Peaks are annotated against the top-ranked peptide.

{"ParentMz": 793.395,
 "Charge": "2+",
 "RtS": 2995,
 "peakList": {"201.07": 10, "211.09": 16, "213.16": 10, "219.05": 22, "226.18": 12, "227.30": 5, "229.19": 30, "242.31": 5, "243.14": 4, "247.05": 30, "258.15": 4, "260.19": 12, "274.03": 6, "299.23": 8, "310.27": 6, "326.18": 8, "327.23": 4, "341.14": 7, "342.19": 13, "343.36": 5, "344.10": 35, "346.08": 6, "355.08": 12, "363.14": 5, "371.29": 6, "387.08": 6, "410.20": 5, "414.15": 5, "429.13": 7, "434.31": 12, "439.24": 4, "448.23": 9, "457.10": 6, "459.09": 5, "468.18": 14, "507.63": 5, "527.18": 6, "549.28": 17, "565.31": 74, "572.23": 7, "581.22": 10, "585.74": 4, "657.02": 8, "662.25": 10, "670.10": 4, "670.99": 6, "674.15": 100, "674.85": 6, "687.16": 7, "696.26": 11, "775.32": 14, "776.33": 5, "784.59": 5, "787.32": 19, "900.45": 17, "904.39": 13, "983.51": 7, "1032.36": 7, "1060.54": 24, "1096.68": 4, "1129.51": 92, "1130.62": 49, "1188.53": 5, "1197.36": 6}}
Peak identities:
  219.05 a2+
  247.05 b2+
  258.15 y2-H2O+
  326.18 b3-H2O+
  344.10 b3+
  346.08 y3-NH3+
  363.14 y3+
  429.13 a4+
  434.31 y4+
  439.24 b4-H2O+
  457.10 b4+
  549.28 y5+
  565.31 y10++
  662.25 y6+
  775.32 y7+
  776.33 y7+ iso1
  904.39 y8+
  1129.51 y10+
  1130.62 y10+ iso1
First choice: DMPIPQELIDASEK
Match confidence: firm
Lower-ranked matches: none found
Chemical formula: C68H112N16O25S
Theoretical neutral mass: 1584.7705 Da
Intensity explained: 46%
Bond coverage: 9 of 13
From protein: HPr kinase/phosphorylase (hprK, O34483)
Position in protein: 91-104
Species: Bacillus subtilis

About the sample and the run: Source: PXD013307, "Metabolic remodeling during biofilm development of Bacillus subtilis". The sample derives from Bacillus subtilis subsp. subtilis NCIB 3610 = ATCC 6051 = DSM 10. Experimental condition: strain: NCIB 3610; material: pellicle biofilm cells; time: 32 h. The sample was digested using trypsin. MS/MS fragmentation: HCD. Low-resolution MS/MS; allow 0.5 m/z on fragment masses.